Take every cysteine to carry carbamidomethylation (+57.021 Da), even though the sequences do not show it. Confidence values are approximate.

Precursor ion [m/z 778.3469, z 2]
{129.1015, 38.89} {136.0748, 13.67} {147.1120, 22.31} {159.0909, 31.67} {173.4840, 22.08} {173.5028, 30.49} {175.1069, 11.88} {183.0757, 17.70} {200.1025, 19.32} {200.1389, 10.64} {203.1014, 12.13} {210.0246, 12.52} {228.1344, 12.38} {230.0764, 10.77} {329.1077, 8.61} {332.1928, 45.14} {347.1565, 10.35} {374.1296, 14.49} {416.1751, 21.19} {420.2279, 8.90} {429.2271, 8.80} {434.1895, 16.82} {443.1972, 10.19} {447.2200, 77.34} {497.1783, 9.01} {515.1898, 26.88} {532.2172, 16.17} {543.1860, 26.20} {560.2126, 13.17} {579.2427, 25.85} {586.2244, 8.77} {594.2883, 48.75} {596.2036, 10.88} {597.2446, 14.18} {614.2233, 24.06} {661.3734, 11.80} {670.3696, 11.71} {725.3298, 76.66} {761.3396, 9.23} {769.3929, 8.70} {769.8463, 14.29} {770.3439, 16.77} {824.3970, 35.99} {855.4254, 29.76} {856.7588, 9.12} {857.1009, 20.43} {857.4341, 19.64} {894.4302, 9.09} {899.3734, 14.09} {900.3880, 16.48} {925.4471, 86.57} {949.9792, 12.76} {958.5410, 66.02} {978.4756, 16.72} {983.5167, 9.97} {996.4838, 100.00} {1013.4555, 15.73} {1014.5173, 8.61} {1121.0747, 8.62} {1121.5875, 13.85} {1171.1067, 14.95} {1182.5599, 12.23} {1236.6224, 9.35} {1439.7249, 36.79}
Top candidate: GSDNWATVMFN[Deamidated]GQK
Assignment confidence: almost certain
Lower-ranked matches: none
Chemical formula: C67H98N18O23S; Calculated mass: 1554.6773 Da; Precursor error: +1.3 ppm; Matched intensity: 49%; Species: Mus musculus; Precursor neutral mass: 1554.679 Da; Stretches of unproven order: G1-N4, G12-Q13
Ions assigned: 147.1120 (y1); 332.1928 (y3); 447.2200 (y4); 594.2883 (y5); 725.3298 (y6); 824.3970 (y7); 925.4471 (y8); 996.4838 (y9); 1182.5599 (y10); 374.1296 (b4); 560.2126 (b5); 129.1015 (y1-H2O); 978.4756 (y9-H2O); 543.1860 (b5-NH3); 614.2233 (b6-NH3); 532.2172 (a5); 230.0764 (internal-DN); 159.0909 (imm. W)

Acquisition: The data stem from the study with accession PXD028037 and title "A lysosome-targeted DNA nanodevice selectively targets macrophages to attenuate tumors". The sample is from Mus musculus. Digestion enzyme: trypsin. Data were collected with HCD fragmentation on Orbitrap Fusion Lumos.